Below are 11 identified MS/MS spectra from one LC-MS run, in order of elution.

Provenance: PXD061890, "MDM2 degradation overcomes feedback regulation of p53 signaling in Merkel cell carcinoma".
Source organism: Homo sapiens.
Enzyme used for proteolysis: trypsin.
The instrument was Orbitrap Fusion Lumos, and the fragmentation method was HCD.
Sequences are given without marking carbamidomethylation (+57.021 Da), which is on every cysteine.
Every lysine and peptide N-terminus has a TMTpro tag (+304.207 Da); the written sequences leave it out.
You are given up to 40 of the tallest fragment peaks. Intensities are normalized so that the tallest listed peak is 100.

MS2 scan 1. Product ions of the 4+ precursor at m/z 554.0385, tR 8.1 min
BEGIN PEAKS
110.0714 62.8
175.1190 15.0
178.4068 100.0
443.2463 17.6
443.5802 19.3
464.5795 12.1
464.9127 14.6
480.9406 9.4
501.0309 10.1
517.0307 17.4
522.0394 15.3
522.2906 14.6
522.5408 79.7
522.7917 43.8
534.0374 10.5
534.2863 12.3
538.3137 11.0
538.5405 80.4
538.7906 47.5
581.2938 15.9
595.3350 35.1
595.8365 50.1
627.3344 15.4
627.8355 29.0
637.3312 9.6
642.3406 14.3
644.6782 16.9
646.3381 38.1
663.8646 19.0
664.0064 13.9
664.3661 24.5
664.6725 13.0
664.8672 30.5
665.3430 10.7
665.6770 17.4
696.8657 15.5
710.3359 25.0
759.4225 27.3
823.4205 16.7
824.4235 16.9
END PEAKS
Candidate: M[+15.9949]EELHNQEM[+15.9949]QKR (confidence 0.90)
Theoretical neutral mass: 2212.1226 Da
Protein match: Splicing factor, proline- and glutamine-rich (SFPQ, P23246)
Assigned peaks:
* 175.1190 = y1
* 627.3344 = y7²⁺
* 581.2938 = b2
* 710.3359 = b3
* 823.4205 = b4
* 595.3350 = y7-CH4SO²⁺
* 646.3381 = b3-CH4SO
* 759.4225 = b4-CH4SO
* 110.0714 = immonium H
* 595.8365 = y7-CH4SO²⁺+i
* 824.4235 = b4+i

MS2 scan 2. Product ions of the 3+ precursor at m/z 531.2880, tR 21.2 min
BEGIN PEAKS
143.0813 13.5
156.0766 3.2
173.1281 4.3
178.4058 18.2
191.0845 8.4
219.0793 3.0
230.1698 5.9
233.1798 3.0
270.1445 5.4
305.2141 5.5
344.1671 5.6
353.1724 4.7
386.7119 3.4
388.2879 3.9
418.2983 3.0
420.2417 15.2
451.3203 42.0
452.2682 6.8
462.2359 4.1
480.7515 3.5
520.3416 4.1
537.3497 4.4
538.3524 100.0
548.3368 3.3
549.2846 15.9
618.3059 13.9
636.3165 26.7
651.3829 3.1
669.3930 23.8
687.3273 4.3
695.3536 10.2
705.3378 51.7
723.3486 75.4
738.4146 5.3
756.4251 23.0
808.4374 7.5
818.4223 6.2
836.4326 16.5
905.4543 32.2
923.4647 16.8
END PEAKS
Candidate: DESSLSMSK (confidence 0.99)
Theoretical neutral mass: 1590.8420 Da
Protein match: Oxysterol-binding protein-related protein 8 (OSBPL8, Q9BZF1)
Assigned peaks:
* 451.3203 = y1
* 538.3524 = y2
* 669.3930 = y3
* 756.4251 = y4
* 420.2417 = b1
* 549.2846 = b2
* 636.3165 = b3
* 723.3486 = b4
* 836.4326 = b5
* 923.4647 = b6
* 520.3416 = y2-H2O
* 651.3829 = y3-H2O
* 738.4146 = y4-H2O
* 618.3059 = b3-H2O
* 705.3378 = b4-H2O
* 818.4223 = b5-H2O
* 905.4543 = b6-H2O
* 695.3536 = a4
* 808.4374 = a5
* 191.0845 = internal SM-CO
* 219.0793 = internal SM
* 305.2141 = whole tag

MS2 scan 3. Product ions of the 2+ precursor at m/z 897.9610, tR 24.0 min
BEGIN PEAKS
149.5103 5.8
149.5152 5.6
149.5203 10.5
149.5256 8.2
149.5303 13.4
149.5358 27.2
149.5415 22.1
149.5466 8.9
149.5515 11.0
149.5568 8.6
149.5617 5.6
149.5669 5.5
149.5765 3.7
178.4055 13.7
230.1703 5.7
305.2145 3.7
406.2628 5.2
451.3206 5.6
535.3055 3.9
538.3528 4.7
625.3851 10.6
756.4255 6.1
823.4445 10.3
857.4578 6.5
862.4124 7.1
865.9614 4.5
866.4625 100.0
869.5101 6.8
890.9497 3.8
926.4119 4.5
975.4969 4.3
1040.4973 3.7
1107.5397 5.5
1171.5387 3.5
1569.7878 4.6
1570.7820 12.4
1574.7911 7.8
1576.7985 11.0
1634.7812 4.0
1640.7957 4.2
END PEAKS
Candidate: TEM[+15.9949]EDLMSSK (confidence 0.90)
Theoretical neutral mass: 1793.9036 Da
Protein match: Myosin-9 (MYH9, P35579)
Assigned peaks:
* 451.3206 = y1
* 538.3528 = y2
* 625.3851 = y3
* 756.4255 = y4
* 869.5101 = y5
* 406.2628 = b1
* 535.3055 = b2
* 926.4119 = b5
* 862.4124 = b5-CH4SO
* 975.4969 = b6-CH4SO
* 865.9614 = precursor-CH4SO²⁺
* 305.2145 = whole tag

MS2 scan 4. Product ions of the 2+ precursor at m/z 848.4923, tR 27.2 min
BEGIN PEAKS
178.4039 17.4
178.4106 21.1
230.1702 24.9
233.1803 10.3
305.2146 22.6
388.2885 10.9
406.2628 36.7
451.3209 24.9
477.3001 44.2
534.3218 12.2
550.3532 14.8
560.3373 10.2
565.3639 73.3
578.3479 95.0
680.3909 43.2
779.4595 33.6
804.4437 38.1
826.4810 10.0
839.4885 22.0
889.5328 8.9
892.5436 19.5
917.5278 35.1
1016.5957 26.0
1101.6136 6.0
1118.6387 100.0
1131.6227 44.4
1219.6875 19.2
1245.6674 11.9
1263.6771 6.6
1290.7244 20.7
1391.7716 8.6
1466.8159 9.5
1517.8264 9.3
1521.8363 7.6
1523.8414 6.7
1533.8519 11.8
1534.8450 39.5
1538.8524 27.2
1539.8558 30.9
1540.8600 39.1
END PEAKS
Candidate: TATPEIVDNK (confidence 0.99)
Theoretical neutral mass: 1694.9700 Da
Protein match: Filamin-B (FLNB, O75369)
Assigned peaks:
* 451.3209 = y1
* 565.3639 = y2
* 680.3909 = y3
* 779.4595 = y4
* 892.5436 = y5
* 1118.6387 = y7
* 1219.6875 = y8
* 1290.7244 = y9
* 406.2628 = b1
* 477.3001 = b2
* 578.3479 = b3
* 804.4437 = b5
* 917.5278 = b6
* 1016.5957 = b7
* 1131.6227 = b8
* 1245.6674 = b9
* 1101.6136 = y7-NH3
* 560.3373 = b3-H2O
* 550.3532 = a3
* 889.5328 = a6
* 839.4885 = precursor-H2O²⁺
* 305.2146 = whole tag

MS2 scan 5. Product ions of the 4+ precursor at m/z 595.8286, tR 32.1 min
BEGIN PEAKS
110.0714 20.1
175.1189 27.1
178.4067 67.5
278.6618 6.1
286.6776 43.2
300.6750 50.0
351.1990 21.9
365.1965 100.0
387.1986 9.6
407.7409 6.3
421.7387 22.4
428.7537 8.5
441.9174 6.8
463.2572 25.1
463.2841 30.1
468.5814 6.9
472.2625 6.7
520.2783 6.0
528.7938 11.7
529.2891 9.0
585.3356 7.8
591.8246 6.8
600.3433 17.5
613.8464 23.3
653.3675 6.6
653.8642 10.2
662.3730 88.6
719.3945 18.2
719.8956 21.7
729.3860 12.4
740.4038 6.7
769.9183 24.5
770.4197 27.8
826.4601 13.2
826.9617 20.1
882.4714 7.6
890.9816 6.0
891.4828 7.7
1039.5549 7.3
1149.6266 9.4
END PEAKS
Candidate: GTHELTNPGIAEVTIRPDR (confidence 0.99)
Theoretical neutral mass: 2379.2831 Da
Protein match: Guanine nucleotide-binding protein subunit beta-like protein 1 (GNB1L, Q9BYB4)
Assigned peaks:
* 175.1189 = y1
* 387.1986 = y3
* 428.7537 = y7²⁺
* 528.7938 = y9²⁺
* 585.3356 = y10²⁺
* 613.8464 = y11²⁺
* 662.3730 = y12²⁺
* 441.9174 = y12³⁺
* 719.3945 = y13²⁺
* 769.9183 = y14²⁺
* 826.4601 = y15²⁺
* 890.9816 = y16²⁺
* 463.2841 = b2
* 600.3433 = b3
* 300.6750 = b3²⁺
* 729.3860 = b4
* 365.1965 = b4²⁺
* 421.7387 = b5²⁺
* 472.2625 = b6²⁺
* 529.2891 = b7²⁺
* 740.4038 = y6-NH3
* 653.3675 = y12-H2O²⁺
* 882.4714 = y16-NH3²⁺
* 463.2572 = b6-H2O²⁺
* 1039.5549 = b7-H2O
* 520.2783 = b7-H2O²⁺
* 653.8642 = b10-H2O²⁺
* 110.0714 = immonium H
* 719.8956 = y13²⁺+i
* 770.4197 = y14²⁺+i
* 826.9617 = y15²⁺+i
* 891.4828 = y16²⁺+i

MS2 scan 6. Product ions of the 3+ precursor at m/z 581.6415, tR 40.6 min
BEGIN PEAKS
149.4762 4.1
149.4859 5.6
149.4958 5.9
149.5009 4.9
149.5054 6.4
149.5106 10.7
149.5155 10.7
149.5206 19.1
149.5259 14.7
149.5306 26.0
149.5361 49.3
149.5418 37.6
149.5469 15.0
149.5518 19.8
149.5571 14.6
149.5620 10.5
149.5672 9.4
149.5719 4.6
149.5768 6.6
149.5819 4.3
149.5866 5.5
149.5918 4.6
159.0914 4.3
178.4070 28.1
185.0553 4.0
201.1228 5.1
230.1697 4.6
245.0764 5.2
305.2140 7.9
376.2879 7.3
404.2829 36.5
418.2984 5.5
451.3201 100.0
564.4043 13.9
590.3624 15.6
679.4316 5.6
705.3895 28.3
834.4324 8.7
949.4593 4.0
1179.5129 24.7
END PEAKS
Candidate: VWDEDDDIK (confidence 0.99)
Theoretical neutral mass: 1741.9020 Da
Assigned peaks:
* 451.3201 = y1
* 564.4043 = y2
* 679.4316 = y3
* 404.2829 = b1
* 590.3624 = b2
* 705.3895 = b3
* 834.4324 = b4
* 949.4593 = b5
* 1179.5129 = b7
* 376.2879 = a1
* 245.0764 = internal DE
* 159.0914 = immonium W
* 305.2140 = whole tag

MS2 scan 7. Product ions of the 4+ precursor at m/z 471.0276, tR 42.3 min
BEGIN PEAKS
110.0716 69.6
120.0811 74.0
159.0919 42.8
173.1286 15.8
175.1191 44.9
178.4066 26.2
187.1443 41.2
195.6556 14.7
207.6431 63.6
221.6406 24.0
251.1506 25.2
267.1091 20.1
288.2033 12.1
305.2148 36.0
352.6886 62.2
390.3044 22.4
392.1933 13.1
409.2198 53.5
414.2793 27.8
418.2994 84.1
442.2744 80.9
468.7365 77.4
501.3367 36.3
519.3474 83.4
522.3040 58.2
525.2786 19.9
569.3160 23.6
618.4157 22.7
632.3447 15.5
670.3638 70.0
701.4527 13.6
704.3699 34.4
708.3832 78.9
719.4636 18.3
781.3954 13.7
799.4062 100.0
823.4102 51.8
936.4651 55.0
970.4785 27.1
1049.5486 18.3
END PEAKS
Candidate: ITVTLLHETGSHIR (confidence 0.99)
Theoretical neutral mass: 1880.0804 Da
Protein match: Kinesin-like protein KIF1A (KIF1A, Q12756)
Assigned peaks:
* 175.1191 = y1
* 288.2033 = y2
* 569.3160 = y5
* 670.3638 = y6
* 799.4062 = y7
* 936.4651 = y8
* 468.7365 = y8²⁺
* 1049.5486 = y9
* 525.2786 = y9²⁺
* 632.3447 = y11²⁺
* 418.2994 = b1
* 519.3474 = b2
* 618.4157 = b3
* 719.4636 = b4
* 781.3954 = y7-H2O
* 501.3367 = b2-H2O
* 701.4527 = b4-H2O
* 390.3044 = a1
* 251.1506 = internal LH
* 267.1091 = internal HE
* 110.0716 = immonium H
* 305.2148 = whole tag
Probable second peptide in the scan: HFDWLYAR, charge 3, m/z 471.25; its peaks: y3 409.2198, y4 522.3040, b3 704.3699, y5 708.3832, y6 823.4102, y7 970.4785

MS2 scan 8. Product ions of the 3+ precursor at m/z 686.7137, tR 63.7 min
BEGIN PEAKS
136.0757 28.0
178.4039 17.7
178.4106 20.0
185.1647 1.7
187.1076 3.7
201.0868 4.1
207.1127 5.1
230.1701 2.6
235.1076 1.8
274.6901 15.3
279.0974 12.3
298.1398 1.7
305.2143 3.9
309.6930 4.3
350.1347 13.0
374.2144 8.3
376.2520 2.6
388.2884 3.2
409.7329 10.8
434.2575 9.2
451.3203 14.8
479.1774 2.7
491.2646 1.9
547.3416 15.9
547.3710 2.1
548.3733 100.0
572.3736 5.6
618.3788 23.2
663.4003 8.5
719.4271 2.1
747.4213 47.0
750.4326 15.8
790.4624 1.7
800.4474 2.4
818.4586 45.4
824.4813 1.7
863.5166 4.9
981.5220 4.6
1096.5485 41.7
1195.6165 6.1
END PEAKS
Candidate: EIAEAYDVLSDPK (confidence 0.99)
Theoretical neutral mass: 2057.1178 Da
Protein match: DnaJ homolog subfamily B member 5 (DNAJB5, O75953)
Assigned peaks:
* 451.3203 = y1
* 548.3733 = y2
* 274.6901 = y2²⁺
* 663.4003 = y3
* 750.4326 = y4
* 863.5166 = y5
* 434.2575 = b1
* 547.3416 = b2
* 618.3788 = b3
* 747.4213 = b4
* 818.4586 = b5
* 981.5220 = b6
* 1096.5485 = b7
* 1195.6165 = b8
* 800.4474 = b5-H2O
* 719.4271 = a4
* 790.4624 = a5
* 201.0868 = internal AE
* 207.1127 = internal AY-CO
* 235.1076 = internal AY
* 279.0974 = internal YD
* 350.1347 = internal AYD
* 479.1774 = internal EAYD
* 136.0757 = immonium Y
* 305.2143 = whole tag

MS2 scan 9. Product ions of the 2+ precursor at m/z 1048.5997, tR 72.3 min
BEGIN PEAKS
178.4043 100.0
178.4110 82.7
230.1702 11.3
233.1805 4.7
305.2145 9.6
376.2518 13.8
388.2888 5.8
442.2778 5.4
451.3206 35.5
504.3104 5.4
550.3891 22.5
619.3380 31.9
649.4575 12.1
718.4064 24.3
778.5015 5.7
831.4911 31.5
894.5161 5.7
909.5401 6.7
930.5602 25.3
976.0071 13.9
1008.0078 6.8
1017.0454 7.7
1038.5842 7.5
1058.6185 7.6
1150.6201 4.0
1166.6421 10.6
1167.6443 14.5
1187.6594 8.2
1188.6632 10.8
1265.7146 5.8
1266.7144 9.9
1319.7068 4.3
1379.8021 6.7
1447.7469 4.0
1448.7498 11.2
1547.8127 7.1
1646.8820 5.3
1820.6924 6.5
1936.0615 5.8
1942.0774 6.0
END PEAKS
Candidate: AQDVLVQEMEVVK (confidence 0.99)
Theoretical neutral mass: 2095.1844 Da
Protein match: Cell division cycle 5-like protein (CDC5L, Q99459)
Assigned peaks:
* 451.3206 = y1
* 550.3891 = y2
* 649.4575 = y3
* 778.5015 = y4
* 909.5401 = y5
* 1038.5842 = y6
* 1166.6421 = y7
* 1265.7146 = y8
* 376.2518 = b1
* 504.3104 = b2
* 619.3380 = b3
* 718.4064 = b4
* 831.4911 = b5
* 930.5602 = b6
* 1058.6185 = b7
* 1187.6594 = b8
* 1447.7469 = b10
* 305.2145 = whole tag
* 1167.6443 = y7+i
* 1188.6632 = b8+i

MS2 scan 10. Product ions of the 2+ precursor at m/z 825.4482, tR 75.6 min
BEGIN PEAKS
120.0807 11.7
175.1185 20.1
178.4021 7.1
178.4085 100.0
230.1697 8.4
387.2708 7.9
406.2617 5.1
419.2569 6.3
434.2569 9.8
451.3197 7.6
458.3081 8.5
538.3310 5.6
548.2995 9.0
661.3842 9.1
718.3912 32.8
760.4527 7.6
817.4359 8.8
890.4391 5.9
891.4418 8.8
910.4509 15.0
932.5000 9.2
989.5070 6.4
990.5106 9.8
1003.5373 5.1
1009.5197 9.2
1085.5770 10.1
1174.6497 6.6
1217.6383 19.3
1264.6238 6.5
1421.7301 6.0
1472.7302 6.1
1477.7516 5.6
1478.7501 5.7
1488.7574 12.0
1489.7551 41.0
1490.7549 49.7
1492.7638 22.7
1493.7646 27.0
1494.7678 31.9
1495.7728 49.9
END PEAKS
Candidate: ENIVGDAMEVLR (confidence 0.99)
Theoretical neutral mass: 1648.8779 Da
Protein match: Probable E3 ubiquitin-protein ligase HERC4 (HERC4, Q5GLZ8)
Assigned peaks:
* 175.1185 = y1
* 387.2708 = y3
* 718.3912 = y6
* 890.4391 = y8
* 989.5070 = y9
* 434.2569 = b1
* 548.2995 = b2
* 661.3842 = b3
* 760.4527 = b4
* 932.5000 = b6
* 1003.5373 = b7
* 406.2617 = a1

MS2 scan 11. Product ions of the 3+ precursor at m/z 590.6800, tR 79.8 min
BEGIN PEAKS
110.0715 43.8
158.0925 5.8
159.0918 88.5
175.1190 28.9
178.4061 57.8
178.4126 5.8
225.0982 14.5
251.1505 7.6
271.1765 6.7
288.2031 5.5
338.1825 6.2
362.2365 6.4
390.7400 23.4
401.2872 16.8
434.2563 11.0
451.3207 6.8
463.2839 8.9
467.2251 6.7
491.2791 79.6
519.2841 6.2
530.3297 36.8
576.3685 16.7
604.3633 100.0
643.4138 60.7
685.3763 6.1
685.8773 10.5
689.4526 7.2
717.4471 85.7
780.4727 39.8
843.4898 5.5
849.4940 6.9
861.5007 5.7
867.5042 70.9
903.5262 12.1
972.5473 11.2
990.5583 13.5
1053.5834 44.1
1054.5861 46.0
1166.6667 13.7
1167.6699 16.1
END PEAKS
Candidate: GEILWSHLELLR (confidence 0.99)
Theoretical neutral mass: 1769.0160 Da
Protein match: GA-binding protein alpha chain (GABPA, Q06546)
Assigned peaks:
* 175.1190 = y1
* 288.2031 = y2
* 401.2872 = y3
* 530.3297 = y4
* 643.4138 = y5
* 780.4727 = y6
* 390.7400 = y6²⁺
* 867.5042 = y7
* 434.2563 = y7²⁺
* 1053.5834 = y8
* 1166.6667 = y9
* 362.2365 = b1
* 491.2791 = b2
* 604.3633 = b3
* 717.4471 = b4
* 903.5262 = b5
* 990.5583 = b6
* 685.3763 = b9²⁺
* 158.0925 = y1-NH3
* 271.1765 = y2-NH3
* 849.4940 = y7-H2O
* 972.5473 = b6-H2O
* 463.2839 = a2
* 576.3685 = a3
* 689.4526 = a4
* 225.0982 = internal SH
* 251.1505 = internal HL
* 338.1825 = internal SHL
* 467.2251 = internal SHLE
* 110.0715 = immonium H
* 159.0918 = immonium W
* 1054.5861 = y8+i
* 1167.6699 = y9+i